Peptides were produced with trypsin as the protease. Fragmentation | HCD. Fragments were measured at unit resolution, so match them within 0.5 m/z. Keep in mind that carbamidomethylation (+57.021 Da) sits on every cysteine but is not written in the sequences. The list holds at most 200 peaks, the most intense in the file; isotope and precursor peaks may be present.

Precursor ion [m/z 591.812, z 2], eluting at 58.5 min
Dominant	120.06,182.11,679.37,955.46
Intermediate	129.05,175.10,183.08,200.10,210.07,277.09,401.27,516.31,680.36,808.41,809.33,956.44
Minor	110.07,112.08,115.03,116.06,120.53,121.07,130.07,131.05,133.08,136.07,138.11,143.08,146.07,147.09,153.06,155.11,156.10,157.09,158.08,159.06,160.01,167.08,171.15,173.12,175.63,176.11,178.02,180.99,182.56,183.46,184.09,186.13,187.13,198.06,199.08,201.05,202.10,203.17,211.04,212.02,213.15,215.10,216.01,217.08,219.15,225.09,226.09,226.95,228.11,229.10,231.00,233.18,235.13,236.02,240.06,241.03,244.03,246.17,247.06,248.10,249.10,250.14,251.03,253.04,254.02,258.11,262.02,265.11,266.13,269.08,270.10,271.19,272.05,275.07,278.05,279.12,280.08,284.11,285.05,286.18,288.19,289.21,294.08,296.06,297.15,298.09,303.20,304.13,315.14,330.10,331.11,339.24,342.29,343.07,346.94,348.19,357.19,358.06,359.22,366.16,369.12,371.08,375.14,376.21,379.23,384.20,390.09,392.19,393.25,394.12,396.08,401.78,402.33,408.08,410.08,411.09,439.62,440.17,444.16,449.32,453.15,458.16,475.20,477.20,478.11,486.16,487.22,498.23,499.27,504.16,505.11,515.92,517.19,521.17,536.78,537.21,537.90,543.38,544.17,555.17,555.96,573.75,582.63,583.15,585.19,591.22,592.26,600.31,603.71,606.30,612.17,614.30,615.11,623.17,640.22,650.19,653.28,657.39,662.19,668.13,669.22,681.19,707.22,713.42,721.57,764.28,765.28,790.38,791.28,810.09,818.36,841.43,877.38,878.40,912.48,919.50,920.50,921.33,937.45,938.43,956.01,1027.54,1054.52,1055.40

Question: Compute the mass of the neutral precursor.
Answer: Mass (neutral) 1181.609 Da, computed as (m/z − 1.00728) × 2.

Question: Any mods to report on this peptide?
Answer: Negative.

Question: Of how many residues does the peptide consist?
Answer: 9 amino acid residues.

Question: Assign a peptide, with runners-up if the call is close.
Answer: QVFEYDLIR
Conf.: near certain

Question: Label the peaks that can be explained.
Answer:
| m/z | ion |
|---|---|
| 175.10 | y1 |
| 288.19 | y2 |
| 401.27 | y3 |
| 516.31 | y4 |
| 679.37 | y5 |
| 808.41 | y6 |
| 955.46 | y7 |
| 1054.52 | y8 |
| 228.11 | b2 |
| 375.14 | b3 |
| 157.09 | y1-H2O |
| 271.19 | y2-NH3 |
| 384.20 | y3-NH3 |
| 790.38 | y6-H2O |
| 938.43 | y7-NH3 |
| 210.07 | b2-H2O |
| 357.19 | b3-H2O |
| 358.06 | b3-NH3 |
| 764.28 | b6-H2O |
| 877.38 | b7-H2O |
| 200.10 | a2 |
| 120.06 | imm. F |
| 136.07 | imm. Y |
| 517.19 | y4 13C |
| 680.36 | y5 13C |
| 809.33 | y6 13C |
| 1055.40 | y8 13C |

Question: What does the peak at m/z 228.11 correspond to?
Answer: At m/z 228.11 the ion is b2, which denotes the first 2 residues (QV), charge 1+.

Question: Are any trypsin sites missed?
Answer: None were missed.

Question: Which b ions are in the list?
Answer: b2 and b3.